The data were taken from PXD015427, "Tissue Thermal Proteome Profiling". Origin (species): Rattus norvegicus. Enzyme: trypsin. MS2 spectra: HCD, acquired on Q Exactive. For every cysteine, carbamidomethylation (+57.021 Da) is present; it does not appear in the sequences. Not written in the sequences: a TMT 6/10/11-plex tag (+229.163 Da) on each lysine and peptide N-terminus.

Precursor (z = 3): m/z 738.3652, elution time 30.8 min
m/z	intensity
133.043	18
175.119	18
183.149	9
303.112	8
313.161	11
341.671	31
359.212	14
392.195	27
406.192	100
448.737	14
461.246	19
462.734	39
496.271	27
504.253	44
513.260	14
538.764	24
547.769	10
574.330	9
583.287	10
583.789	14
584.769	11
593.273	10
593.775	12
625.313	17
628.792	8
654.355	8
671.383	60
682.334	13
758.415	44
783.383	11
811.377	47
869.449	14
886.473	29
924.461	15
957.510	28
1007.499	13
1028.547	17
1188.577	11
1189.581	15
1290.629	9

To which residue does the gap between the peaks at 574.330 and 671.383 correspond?
It works out to 97.053, which fits proline (P) (residue mass 97.053).

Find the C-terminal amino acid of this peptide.
R, arginine.

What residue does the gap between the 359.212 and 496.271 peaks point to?
With a residue mass of 137.059, histidine (H) matches the gap of 137.059.

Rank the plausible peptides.
1) EHEGELTCAAQSPLGTQR (very strong)

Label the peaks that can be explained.
C(cam) immonium: 133.043
y1: 175.119
internal-CAA: 303.112
b3++: 313.161
b4++: 341.671
b1: 359.212
b5++: 406.192
y4: 461.246
b6++: 462.734
b2: 496.271
b7-H2O++: 504.253
b7++: 513.260
y5: 574.330
b8++: 593.273
b8++ M+1: 593.775
b3: 625.313
b9++: 628.792
y6-NH3: 654.355
y6: 671.383
b4: 682.334
y7: 758.415
a5: 783.383
b5: 811.377
y8-NH3: 869.449
y8: 886.473
b6: 924.461
y9: 957.510
b7-H2O: 1007.499
y10: 1028.547
y11: 1188.577
y11 M+1: 1189.581

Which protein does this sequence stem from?
Sialic acid binding Ig-like lectin 10 (Siglec10, A0A0G2JVW0), residues 413 to 430; it is shared, with other genes numbering 1.